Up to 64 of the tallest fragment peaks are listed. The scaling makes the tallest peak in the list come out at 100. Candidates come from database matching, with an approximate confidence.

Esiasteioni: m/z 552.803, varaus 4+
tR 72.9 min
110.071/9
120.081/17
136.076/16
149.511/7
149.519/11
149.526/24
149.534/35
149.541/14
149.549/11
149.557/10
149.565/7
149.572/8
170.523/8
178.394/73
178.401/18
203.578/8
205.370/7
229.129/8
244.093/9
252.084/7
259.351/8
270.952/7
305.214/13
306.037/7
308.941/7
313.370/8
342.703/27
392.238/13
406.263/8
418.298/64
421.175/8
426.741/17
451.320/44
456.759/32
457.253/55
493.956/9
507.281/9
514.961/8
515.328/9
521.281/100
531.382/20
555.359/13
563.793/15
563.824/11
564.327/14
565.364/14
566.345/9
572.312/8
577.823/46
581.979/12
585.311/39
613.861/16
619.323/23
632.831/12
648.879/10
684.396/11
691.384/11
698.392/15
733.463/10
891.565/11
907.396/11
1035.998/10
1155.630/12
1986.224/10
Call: [TMTpro]-IHEVEEILNELQPNAR
Posterior probability: 99%
Calculated mass: 2207.1871 Da
From protein: Structural maintenance of chromosomes protein 1 (SMC1, P32908)
Taxon: Saccharomyces cerevisiae
Order not shown by the fragments: L8-N9, P13-R16
Interpreted peaks: 110.071 (imm. H), 229.129 (y_4++), 305.214 (whole tag), 342.703 (b_3++), 392.238 (b_4++), 418.298 (b_1), 456.759 (b_5++), 457.253 (y_4), 521.281 (b_6++), 555.359 (b_2), 577.823 (b_7++), 585.311 (y_5), 684.396 (b_3), 691.384 (b_9++), 698.392 (y_6)

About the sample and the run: Sample origin: Saccharomyces cerevisiae. Recorded for this sample: strain: W303; material: cells; genotype: wild type; medium: YEPD (yeast extract, peptone, glucose); method: TMT isobaric labelling. Cleaved with trypsin. The technique used to fragment the peptides was HCD.